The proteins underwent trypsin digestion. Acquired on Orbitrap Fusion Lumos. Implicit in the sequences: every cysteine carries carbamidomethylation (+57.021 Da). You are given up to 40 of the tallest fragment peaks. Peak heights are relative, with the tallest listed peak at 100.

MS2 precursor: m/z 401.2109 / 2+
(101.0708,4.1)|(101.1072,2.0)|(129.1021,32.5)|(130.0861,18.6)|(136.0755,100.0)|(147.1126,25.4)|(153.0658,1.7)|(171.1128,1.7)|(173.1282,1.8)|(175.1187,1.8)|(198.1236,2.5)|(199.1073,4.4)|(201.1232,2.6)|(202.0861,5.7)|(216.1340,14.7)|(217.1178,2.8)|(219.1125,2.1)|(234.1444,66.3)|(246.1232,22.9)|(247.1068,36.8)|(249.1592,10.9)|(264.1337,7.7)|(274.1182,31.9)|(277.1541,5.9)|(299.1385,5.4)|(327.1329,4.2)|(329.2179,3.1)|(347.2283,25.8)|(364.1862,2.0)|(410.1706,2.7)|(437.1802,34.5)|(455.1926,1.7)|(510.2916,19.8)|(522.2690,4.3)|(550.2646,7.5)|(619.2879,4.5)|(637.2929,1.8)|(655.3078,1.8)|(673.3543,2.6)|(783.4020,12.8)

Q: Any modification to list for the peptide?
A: None.

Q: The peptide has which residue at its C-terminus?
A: The residue is lysine (K).

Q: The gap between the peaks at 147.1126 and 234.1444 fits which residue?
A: Here the gap is 87.0318, a match for serine (S) with its residue mass of 87.0320.

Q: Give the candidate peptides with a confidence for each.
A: {"YYGAISK": "very likely"}

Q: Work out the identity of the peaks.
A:
ion	m/z
K immonium	101.1072
y1-H2O	129.1021
y1-NH3	130.0861
Y immonium	136.0755
y1	147.1126
y4-NH3++	201.1232
y2-H2O	216.1340
y2-NH3	217.1178
y2	234.1444
a2	299.1385
b2	327.1329
y3-H2O	329.2179
y3	347.2283
b4-H2O	437.1802
b4	455.1926
b5-H2O	550.2646
b6-H2O	637.2929
b6	655.3078

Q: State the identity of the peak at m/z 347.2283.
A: m/z 347.2283 is due to y3, that is, the last 3 residues (ISK), charge 1+.

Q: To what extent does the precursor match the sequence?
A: The expected m/z is 401.2107, making the error +0.5 ppm.

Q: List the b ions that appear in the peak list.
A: b2, b4 and b6.

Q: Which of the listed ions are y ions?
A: y1, y2 and y3.